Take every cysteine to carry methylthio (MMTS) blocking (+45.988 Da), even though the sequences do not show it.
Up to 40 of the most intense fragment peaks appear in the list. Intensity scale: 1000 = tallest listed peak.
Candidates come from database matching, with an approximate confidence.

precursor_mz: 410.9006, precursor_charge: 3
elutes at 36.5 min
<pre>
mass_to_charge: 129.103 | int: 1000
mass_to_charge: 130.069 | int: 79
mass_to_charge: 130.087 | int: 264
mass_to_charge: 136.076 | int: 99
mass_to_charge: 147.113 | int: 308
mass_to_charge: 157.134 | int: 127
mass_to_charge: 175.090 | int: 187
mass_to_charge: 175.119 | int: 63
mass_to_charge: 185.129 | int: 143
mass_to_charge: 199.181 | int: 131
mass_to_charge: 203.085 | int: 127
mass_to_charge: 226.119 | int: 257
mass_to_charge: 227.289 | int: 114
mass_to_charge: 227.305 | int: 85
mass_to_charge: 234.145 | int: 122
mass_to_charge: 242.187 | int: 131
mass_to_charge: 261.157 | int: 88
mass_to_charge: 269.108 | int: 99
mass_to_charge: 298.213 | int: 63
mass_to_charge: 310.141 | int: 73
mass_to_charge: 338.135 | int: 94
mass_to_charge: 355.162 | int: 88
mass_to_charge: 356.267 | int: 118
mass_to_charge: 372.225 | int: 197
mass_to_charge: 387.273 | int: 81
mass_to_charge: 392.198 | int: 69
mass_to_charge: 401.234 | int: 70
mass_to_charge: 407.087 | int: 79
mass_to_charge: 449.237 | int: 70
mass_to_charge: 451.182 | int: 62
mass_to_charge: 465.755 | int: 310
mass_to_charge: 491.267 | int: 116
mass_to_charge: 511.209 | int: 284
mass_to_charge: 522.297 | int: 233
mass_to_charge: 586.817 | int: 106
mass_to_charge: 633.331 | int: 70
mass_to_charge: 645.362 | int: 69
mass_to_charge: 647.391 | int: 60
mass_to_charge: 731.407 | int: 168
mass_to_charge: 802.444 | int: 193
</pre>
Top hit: MALLASSGKPQK, probability 0.90
Modifications: none
Monoisotopic mass: 1229.6802 Da
Mass error: -0.2 ppm
Share of listed intensity explained: 41%
Precursor neutral mass: 1229.680 Da
Residues whose order the peaks leave open: M1-A2, S6-K9, P10-Q11
Labelled peaks:
y1-18: 129.103
y1: 147.113
y1-17: 130.087
y3: 372.225
y8: 802.444
a2: 175.090
y7: 731.407
b2: 203.085
internal ALL: 298.213

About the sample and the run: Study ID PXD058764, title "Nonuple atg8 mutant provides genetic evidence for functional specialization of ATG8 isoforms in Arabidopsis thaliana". The sample material stems from Arabidopsis thaliana. Recorded for this sample: strain: Col-0; material: seedlings, 7-day-old; extract: streptavidin pull-down of biotinylated proteins, on-bead trypsin digest. The protease used was trypsin. Run on Orbitrap Exploris 480, fragmented with HCD.